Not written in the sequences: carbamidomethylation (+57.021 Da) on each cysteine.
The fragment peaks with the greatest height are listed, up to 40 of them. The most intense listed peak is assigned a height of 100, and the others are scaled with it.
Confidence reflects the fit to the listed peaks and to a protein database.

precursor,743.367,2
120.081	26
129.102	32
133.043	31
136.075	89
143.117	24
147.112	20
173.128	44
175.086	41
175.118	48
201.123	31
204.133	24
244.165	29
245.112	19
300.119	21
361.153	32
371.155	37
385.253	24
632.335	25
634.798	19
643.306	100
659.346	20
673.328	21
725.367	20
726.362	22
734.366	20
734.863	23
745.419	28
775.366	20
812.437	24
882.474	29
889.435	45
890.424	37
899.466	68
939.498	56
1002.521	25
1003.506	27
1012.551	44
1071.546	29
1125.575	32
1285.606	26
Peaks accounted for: 133.043 -> immonium C(cam); 173.128 -> a2; 175.118 -> y1; 201.123 -> b2; 361.153 -> b3; 371.155 -> b6^2; 632.335 -> y5; 634.798 -> y10-NH3^2; 643.306 -> y10^2; 745.419 -> y6; 882.474 -> y7; 939.498 -> y8; 1125.575 -> y9; 1285.606 -> y10
Interpretation: TVCWGHLETLNR (firm, 99%)
Elemental formula: C64H100N20O19S
Calculated mass: 1484.7194 Da

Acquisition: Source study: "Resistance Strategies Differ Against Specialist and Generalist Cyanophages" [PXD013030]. Sample conditions: organism: Synechococcus; treatment: cyanophage infection. Digestion: trypsin. Instrument: Q Exactive, HCD.